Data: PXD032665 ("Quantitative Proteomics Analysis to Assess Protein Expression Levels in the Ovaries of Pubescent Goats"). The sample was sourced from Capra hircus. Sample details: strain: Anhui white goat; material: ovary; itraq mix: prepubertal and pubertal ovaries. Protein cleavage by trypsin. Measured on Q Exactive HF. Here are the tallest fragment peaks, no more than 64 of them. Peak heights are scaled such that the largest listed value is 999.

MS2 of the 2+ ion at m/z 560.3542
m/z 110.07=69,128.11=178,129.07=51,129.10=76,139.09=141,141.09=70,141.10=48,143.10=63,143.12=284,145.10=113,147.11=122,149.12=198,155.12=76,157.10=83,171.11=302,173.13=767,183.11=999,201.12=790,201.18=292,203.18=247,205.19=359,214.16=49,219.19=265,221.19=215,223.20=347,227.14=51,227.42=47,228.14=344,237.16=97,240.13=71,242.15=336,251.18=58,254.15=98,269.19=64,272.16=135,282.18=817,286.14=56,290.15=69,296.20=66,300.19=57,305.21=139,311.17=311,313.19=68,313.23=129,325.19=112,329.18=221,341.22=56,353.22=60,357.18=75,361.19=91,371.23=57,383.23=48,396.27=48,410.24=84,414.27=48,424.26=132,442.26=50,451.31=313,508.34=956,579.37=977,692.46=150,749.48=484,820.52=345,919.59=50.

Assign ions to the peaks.
451.31: y1; 508.34: y2; 579.37: y3; 692.46: y4; 749.48: y5; 820.52: y6; 919.59: y7; 201.12: b2; 300.19: b3; 371.23: b4; 183.11: b2-H2O; 282.18: b3-H2O; 353.22: b4-H2O; 410.24: b5-H2O; 173.13: a2; 129.07: AG internal; 143.12: VA-CO internal; 171.11: VA internal; 228.14: VAG internal; 242.15: AGL internal; 313.19: AGLA internal; 329.18: TVAG internal; 305.21: tag ion

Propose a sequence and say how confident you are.
VTVAGLAGK[iTRAQ8plex] (99%)